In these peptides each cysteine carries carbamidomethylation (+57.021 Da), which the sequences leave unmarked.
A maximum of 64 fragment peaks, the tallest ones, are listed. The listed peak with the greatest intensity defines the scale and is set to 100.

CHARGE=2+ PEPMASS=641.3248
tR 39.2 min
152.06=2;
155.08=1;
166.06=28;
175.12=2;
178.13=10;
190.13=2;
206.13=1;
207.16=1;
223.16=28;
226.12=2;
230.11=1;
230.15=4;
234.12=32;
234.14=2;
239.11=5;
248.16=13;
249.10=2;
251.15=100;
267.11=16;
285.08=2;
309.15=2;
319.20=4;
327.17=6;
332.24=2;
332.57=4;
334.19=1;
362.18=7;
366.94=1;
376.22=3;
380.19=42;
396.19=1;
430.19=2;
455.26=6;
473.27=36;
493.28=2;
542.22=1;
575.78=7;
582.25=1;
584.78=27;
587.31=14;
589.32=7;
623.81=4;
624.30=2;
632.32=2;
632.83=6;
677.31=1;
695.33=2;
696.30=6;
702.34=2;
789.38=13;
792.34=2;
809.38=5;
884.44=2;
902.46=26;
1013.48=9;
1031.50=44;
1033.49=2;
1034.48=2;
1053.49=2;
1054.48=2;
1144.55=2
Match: LHELSDNPGATK [99%]
Mods: none
Chemical formula: C54H88N16O20
Precursor mass error: -0.8 ppm
Share of listed intensity explained: 77%
Cleavages seen: 10 of 11
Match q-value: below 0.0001
Taxon: Ruegeria pomeroyi
Precursor neutral mass: 1280.635 Da
Residues the ladder does not order: T11-K12
Labelled peaks: 155.08: internal PG, 223.16: a2, 226.12: internal PGA, 230.11: internal GAT, 230.15: y2-H2O, 239.11: internal HE-CO, 248.16: y2, 249.10: internal HE-H2O, 251.15: b2, 267.11: internal HE, 319.20: y3, 327.17: internal PGAT, 362.18: b3-H2O, 376.22: y4, 380.19: b3, 396.19: b7-H2O++, 430.19: internal LSDN, 455.26: y5-H2O, 473.27: y5, 493.28: b4, 575.78: y11-H2O++, 584.78: y11++, 587.31: y6, 632.32: prec-H2O++, 695.33: b6, 702.34: y7, 789.38: y8, 792.34: b7-NH3, 809.38: b7, 884.44: y9-H2O, 902.46: y9, 1013.48: y10-H2O, 1031.50: y10

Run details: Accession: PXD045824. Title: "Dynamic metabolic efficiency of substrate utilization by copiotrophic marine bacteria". The study covers Alteromonas macleodii and Ruegeria pomeroyi DSS-3. Sample conditions: strain: DSS-3; material: cells; medium: acetate. Peptides were produced with trypsin as the protease. Run on Orbitrap Fusion.